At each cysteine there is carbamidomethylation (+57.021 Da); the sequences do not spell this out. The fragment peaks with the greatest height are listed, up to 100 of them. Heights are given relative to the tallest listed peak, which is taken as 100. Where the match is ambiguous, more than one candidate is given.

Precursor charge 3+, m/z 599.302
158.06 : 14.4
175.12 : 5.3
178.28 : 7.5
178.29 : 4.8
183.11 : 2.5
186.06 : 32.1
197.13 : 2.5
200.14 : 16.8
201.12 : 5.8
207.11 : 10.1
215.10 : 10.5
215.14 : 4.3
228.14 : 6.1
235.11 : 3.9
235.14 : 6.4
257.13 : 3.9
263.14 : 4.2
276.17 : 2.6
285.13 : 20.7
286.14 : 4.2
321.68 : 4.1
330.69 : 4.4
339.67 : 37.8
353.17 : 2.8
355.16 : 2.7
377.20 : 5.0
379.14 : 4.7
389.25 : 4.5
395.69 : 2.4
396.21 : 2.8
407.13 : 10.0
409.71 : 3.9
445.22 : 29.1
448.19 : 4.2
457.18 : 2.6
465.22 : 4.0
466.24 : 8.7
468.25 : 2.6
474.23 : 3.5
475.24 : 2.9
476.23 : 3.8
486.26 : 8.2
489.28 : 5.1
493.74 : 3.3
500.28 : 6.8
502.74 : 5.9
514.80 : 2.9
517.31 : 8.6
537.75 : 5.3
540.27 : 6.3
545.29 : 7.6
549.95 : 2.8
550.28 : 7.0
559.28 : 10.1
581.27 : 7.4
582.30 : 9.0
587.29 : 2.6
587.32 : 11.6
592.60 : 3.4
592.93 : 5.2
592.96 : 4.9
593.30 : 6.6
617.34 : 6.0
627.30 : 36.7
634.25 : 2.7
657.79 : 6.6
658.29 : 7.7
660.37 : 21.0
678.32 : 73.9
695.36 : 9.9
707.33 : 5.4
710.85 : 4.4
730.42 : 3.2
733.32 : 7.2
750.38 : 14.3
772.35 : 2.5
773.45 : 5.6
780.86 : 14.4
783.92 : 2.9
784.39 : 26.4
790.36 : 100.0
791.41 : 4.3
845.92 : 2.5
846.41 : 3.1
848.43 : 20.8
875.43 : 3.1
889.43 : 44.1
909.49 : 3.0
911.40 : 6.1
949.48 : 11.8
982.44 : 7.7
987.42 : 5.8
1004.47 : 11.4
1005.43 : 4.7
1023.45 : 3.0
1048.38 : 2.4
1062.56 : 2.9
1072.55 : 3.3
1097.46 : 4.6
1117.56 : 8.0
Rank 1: EAEYKDWTIE[+14.0157]QITR
Reliability: 0.40
Other contenders: n/a
Observed mass: 1794.884 Da
Annotated peaks: y5+ at 660.37; y4+ at 517.31; y4-NH3+ at 500.28; p-H2O+++ at 593.30; y6+ at 773.45; y1+ at 175.12; b8-H2O+ at 1005.43; y3+ at 389.25; y5++ at 330.69; y5-H2O++ at 321.68; b8+ at 1023.45; y2+ at 276.17

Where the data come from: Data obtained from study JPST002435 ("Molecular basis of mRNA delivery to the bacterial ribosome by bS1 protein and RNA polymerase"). Source organism: Escherichia coli. Sample details: fraction: peptide SEC fraction 11. Protein cleavage by trypsin. Fragmentation: HCD; instrument: Orbitrap Fusion Lumos.